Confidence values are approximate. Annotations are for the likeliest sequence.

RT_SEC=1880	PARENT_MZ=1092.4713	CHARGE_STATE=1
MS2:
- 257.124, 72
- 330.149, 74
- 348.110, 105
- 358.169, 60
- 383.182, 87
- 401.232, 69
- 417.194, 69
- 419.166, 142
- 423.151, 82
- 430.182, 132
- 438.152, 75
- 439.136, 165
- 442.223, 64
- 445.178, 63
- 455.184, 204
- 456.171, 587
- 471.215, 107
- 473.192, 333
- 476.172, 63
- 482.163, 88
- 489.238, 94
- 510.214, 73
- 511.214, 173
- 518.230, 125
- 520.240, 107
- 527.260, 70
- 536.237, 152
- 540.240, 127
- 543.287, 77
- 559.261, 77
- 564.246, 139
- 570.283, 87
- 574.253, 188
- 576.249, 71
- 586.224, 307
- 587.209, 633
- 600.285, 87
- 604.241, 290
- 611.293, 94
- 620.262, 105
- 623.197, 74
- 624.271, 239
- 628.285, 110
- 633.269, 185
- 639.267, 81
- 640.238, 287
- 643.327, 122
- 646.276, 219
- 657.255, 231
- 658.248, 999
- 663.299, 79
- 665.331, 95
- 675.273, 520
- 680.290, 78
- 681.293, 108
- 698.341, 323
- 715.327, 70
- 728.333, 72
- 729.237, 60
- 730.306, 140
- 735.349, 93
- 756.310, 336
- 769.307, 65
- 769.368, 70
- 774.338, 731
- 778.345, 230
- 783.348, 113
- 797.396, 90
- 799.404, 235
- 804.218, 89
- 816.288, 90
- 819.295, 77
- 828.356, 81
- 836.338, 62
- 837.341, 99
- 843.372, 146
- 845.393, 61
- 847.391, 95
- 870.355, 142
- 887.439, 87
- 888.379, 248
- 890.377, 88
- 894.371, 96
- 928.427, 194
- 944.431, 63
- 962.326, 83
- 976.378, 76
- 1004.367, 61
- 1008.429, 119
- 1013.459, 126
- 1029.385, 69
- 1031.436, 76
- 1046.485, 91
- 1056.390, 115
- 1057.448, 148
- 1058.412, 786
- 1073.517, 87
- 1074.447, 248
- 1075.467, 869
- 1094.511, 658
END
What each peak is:
b2+	257.124
b3+	358.169
b4-H2O+	455.184
b4-NH3+	456.171
b4+	473.192
int QTDM	476.172
y4+	489.238
b5-H2O+	586.224
b5-NH3+	587.209
b5+	604.241
y5+	620.262
b6-H2O+	657.255
b6-NH3+	658.248
b6+	675.273
b7-H2O+	756.310
b7+	774.338
y7+	836.338
b8-H2O+	870.355
b8+	888.379
prec-H2O+	1074.447
prec-NH3+	1075.467
What it could be:
#1 QQTDMAVNW - 0.99
Modifications: none | Calculated mass: 1091.4706 Da | Mass error: -6.0 ppm | Share of listed intensity explained: 42% | Cleavages seen: 7 of 8 | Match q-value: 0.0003 | Measured neutral mass: 1091.464 Da

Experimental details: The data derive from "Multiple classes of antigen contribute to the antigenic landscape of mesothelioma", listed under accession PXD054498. The biological source of the sample is Homo sapiens. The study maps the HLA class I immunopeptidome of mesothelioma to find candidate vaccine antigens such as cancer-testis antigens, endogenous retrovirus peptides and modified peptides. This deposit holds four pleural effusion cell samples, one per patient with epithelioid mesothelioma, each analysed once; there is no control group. Sample conditions: material: pleural effusion cells; clinical group: epithelioid malignant pleural mesothelioma; extract: HLA class I peptides (W6/32 immunoprecipitation). No protease was added before measurement. The experiment used Bruker Daltonics timsTOF series as its mass spectrometer.